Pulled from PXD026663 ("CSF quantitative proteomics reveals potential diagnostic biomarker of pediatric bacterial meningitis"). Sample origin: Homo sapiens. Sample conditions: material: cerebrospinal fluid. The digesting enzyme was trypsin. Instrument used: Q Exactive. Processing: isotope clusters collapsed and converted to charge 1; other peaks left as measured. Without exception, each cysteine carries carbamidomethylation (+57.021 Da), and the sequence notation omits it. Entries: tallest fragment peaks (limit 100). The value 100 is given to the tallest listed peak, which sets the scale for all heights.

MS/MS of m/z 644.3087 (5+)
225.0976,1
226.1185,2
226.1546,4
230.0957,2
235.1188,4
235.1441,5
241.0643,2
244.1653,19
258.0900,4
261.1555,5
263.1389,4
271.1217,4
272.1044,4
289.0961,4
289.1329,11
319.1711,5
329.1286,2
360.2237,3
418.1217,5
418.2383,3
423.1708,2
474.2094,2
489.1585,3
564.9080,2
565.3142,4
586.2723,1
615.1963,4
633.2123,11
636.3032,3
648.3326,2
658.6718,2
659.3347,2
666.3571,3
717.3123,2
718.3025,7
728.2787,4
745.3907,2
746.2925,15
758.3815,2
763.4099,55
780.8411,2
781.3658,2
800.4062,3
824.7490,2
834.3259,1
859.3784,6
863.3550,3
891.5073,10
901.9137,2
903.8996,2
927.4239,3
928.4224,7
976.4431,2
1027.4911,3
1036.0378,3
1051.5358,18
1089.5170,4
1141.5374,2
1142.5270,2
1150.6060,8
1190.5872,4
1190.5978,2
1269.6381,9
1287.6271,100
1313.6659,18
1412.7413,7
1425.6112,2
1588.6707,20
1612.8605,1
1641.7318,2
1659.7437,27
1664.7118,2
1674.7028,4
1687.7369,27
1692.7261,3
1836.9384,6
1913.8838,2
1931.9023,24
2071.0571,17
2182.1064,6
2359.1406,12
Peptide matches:
* CPCASGLLCQPHSHSLVYVCKPTFVGSR [very high]
Modified residues: only the fixed ones
Formula: C138H217N41O40S4
Matched intensity: 49%
Cleavages seen: 21 of 27
Neutral mass: 3216.507 Da
Order not fixed by the main ion series: C1-P2, S5-G6, C9-Q10, S13-H14, G26-R28
Peak assignments: 225.0976 [HS internal] | 226.1185 [QP internal] | 226.1546 [KP internal] | 230.0957 [a2] | 235.1188 [PH internal] | 235.1441 [VY-CO internal] | 258.0900 [b2] | 263.1389 [VY internal] | 289.0961 [CQ internal] | 289.1329 [CK internal] | 319.1711 [y3] | 329.1286 [PCA internal] | 418.1217 [b3] | 418.2383 [y4] | 423.1708 [YVC internal] | 489.1585 [b4] | 564.9080 [b15 3+] | 565.3142 [y5] | 615.1963 [b6-H2O] | 633.2123 [b6] | 648.3326 [y11-H2O 2+] | 658.6718 [y17 3+] | 666.3571 [y6] | 718.3025 [a7] | 728.2787 [b7-H2O] | 745.3907 [y7-H2O] | 746.2925 [b7] | 763.4099 [y7] | 824.7490 [y21 3+] | 859.3784 [b8] | 891.5073 [y8] | 1036.0378 [y18 2+] | 1051.5358 [y9] | 1150.6060 [y10] | 1313.6659 [y11] | 1412.7413 [y12] | 1612.8605 [y14] | 1664.7118 [a15] | 1674.7028 [b15-H2O] | 1692.7261 [b15] | 1836.9384 [y16] | 2071.0571 [y18] | 2182.1064 [y19-NH3] | 2359.1406 [y20]